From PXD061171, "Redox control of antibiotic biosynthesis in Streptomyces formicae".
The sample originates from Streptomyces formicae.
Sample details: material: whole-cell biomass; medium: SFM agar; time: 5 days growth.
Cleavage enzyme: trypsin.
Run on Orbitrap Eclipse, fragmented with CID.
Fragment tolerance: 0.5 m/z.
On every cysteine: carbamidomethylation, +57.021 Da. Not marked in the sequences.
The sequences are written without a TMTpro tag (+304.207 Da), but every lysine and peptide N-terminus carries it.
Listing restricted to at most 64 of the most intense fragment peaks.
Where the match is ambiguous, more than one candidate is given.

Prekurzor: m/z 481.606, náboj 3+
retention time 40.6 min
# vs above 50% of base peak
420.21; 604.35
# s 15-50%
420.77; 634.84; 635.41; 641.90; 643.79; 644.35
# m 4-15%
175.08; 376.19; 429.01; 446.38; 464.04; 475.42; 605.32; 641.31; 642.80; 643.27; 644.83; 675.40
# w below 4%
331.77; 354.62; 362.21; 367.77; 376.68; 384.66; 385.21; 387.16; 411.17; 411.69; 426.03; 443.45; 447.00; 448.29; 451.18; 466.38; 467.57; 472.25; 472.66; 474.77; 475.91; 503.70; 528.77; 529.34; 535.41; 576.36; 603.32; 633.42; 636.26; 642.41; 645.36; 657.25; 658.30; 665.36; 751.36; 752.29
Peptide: GLEAPQRPDR [confident]
PTMs: only the fixed ones
Calculated monoisotopic mass: 1441.7962 Da
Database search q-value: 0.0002
From protein: Protein translocase subunit SecA (secA, A0A291Q9L4)
Position in protein: 888-897
Species: Streptomyces formicae
Measured neutral mass: 1441.796 Da
Order taken from the database: G1-L2, P5-R7, P8-D9
Assignments: 175.08: y_1, 387.16: y_3, 420.21: y_7++, 475.42: b_2, 604.35: b_3, 675.40: b_4, 528.77: b_7++, 634.84: b_9++, 751.36: y_6-NH3, 411.17: y_7-H2O++, 605.32: b_3 M+1, 752.29: y_6-NH3 M+1